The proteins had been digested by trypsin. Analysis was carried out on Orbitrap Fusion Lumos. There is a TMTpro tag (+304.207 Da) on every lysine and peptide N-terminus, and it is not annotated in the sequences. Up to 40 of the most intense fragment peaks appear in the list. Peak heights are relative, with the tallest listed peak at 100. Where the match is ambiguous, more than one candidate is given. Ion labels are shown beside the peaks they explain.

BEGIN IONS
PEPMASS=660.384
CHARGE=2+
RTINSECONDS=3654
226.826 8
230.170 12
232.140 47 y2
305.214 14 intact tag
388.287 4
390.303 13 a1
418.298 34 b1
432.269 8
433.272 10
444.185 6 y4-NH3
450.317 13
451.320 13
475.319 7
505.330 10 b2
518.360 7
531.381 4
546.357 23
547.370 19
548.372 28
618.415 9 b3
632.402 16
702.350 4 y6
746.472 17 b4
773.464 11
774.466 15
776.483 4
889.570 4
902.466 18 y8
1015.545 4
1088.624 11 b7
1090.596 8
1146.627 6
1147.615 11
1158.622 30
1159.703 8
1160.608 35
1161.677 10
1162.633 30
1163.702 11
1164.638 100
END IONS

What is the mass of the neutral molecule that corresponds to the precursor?
The value is 1318.753 Da, the product of (m/z − 1.00728) and 2.

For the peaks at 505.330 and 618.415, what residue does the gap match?
The match is leucine or isoleucine (L/I): gap 113.085, residue mass 113.084.

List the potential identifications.
* ISIQLNDGR, 99%

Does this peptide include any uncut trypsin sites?
No, none.

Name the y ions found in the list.
y2, y6 and y8.